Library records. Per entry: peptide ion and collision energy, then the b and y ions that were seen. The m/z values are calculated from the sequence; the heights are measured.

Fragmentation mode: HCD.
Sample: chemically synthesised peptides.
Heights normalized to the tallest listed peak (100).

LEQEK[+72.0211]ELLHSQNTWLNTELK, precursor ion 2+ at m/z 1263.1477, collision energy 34
147.113 ... 73.49 y1
260.197 ... 68.16 y2
371.193 ... 66.60 b3
500.235 ... 43.85 b4
604.330 ... 88.13 y5
700.351 ... 61.13 b5
717.414 ... 57.13 y6
829.394 ... 55.13 b6
903.493 ... 58.06 y7
942.478 ... 56.40 b7
1333.675 ... 98.68 y11
1470.734 ... 100.00 y12
1622.802 ... 56.59 b13
1696.902 ... 50.78 y14

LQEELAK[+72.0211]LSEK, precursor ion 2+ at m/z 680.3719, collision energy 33
147.113 ... 13.43 y1
242.150 ... 49.88 b2
276.155 ... 5.26 y2
363.187 ... 24.54 y3
371.193 ... 10.65 b3
374.216 ... 1.51 y6^2
430.758 ... 2.12 y7^2
476.271 ... 30.62 y4
500.235 ... 5.56 b4
613.319 ... 1.87 b5
623.830 ... 1.38 y10^2
676.388 ... 32.20 y5
684.356 ... 2.17 b6
747.425 ... 48.32 y6
860.509 ... 30.52 y7
884.472 ... 1.77 b7
989.551 ... 34.30 y8
1118.594 ... 100.00 y9
1246.652 ... 2.80 y10

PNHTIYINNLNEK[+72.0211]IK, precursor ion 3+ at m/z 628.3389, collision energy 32
147.113 ... 47.09 y1
212.103 ... 11.94 b2
225.608 ... 2.83 b4^2
260.197 ... 19.96 y2
282.150 ... 14.34 b5^2
295.181 ... 0.56 y4^2
349.162 ... 23.63 b3
352.203 ... 6.05 y5^2
363.682 ... 19.91 b6^2
420.224 ... 4.97 b7^2
450.210 ... 33.86 b4
460.313 ... 24.82 y3
477.246 ... 11.60 b8^2
534.267 ... 23.21 b9^2
563.294 ... 66.94 b5
712.352 ... 1.61 b12^2
717.404 ... 3.22 y11^2
726.357 ... 100.00 b6
812.410 ... 0.76 b13^2
839.441 ... 19.70 b7
953.484 ... 15.77 b8
1067.527 ... 20.13 b9
1157.652 ... 0.89 y9

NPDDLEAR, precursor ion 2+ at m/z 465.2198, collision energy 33
175.119 ... 100.00 y1
212.103 ... 76.66 b2
246.156 ... 12.60 y2
327.130 ... 30.98 b3
375.199 ... 4.01 y3
442.157 ... 2.18 b4
555.241 ... 2.42 b5

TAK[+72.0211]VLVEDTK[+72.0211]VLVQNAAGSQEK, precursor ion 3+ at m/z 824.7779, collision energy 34
147.113 ... 26.81 y1
173.092 ... 13.55 b2
187.108 ... 7.34 b3^2
276.155 ... 11.08 y2
373.208 ... 100.00 b3
404.214 ... 19.36 y3
472.277 ... 63.28 b4
491.246 ... 29.83 y4
548.267 ... 64.31 y5
585.361 ... 58.84 b5
615.335 ... 6.90 b10^2
619.305 ... 59.72 y6
684.429 ... 49.66 b6
690.342 ... 53.08 y7
804.385 ... 90.97 y8
813.472 ... 27.00 b7
928.499 ... 20.47 b8
932.443 ... 68.75 y9
1029.546 ... 30.42 b9
1031.512 ... 95.51 y10
1144.596 ... 82.91 y11
1229.662 ... 10.73 b10
1243.664 ... 35.01 y12
1328.731 ... 10.24 b11

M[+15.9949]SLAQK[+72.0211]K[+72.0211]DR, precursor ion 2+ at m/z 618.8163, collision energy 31
175.119 ... 23.63 y1
235.075 ... 56.88 b2
290.146 ... 21.84 y2
345.693 ... 1.05 y4^2
348.159 ... 52.59 b3
409.722 ... 6.32 y5^2
419.196 ... 9.19 b4
445.241 ... 8.24 y6^2
474.247 ... 0.50 b7^2
490.262 ... 31.01 y3
501.783 ... 10.02 y7^2
545.299 ... 1.08 y8^2
547.254 ... 4.42 b5
690.378 ... 47.90 y4
747.371 ... 2.53 b6
818.437 ... 64.21 y5
889.474 ... 100.00 y6
947.487 ... 0.90 b7
1002.558 ... 33.67 y7
1062.514 ... 0.20 b8
1089.590 ... 13.78 y8